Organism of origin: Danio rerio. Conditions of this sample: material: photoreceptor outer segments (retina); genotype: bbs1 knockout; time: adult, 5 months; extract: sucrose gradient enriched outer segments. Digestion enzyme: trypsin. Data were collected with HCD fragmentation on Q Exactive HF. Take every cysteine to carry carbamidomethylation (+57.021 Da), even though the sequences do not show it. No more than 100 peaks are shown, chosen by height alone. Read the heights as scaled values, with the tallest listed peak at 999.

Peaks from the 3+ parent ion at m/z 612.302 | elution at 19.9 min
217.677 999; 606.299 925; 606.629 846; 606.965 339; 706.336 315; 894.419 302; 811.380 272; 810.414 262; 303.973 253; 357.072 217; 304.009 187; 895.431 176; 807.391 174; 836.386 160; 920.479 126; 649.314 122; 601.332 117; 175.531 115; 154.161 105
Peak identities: p-H2O³⁺ at 606.30; p-H2O³⁺ 13C at 606.63; p-H2O³⁺ 13C2 at 606.97; y7 at 649.31; y8 at 706.34; y9 at 807.39; y17²⁺ at 810.41; b8-NH3 at 811.38; b18-NH3²⁺ at 836.39; y10 at 894.42
Proposed peptide: QSSARPNSLSTGDSAGATK
Confidence in the match: 90%
Elemental formula: C72H123N25O31; Calculated monoisotopic mass: 1833.8817 Da; Explained intensity: 62%; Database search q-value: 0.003; Source protein: Microtubule-associated protein (map4l, E7FBI2); Location: 693-711; Organism: Danio rerio; Precursor neutral mass: 1833.884 Da